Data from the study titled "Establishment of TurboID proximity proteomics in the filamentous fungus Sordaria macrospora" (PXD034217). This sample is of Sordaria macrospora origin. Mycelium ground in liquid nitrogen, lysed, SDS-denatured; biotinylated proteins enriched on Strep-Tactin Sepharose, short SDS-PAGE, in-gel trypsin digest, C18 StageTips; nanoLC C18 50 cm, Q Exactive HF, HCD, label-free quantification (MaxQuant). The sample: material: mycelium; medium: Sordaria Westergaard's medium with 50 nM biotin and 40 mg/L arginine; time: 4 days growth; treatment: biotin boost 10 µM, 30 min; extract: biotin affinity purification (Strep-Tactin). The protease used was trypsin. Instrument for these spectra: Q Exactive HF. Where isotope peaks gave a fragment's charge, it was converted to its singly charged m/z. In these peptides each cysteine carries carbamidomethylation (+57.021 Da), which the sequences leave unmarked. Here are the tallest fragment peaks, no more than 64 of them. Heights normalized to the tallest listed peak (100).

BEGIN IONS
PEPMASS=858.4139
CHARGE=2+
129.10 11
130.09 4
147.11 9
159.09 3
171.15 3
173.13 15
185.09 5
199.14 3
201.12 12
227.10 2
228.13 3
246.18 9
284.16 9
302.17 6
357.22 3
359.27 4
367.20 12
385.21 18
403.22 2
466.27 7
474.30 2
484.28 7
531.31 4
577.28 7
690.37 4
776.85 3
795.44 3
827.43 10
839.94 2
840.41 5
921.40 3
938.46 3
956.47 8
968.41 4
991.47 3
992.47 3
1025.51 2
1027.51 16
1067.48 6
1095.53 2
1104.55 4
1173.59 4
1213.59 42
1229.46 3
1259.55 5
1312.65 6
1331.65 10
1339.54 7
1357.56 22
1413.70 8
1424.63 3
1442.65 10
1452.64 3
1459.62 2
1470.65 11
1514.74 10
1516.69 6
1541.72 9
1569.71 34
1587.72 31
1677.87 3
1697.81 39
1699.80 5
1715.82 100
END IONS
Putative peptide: not identified
Precursor neutral mass: 1714.813 Da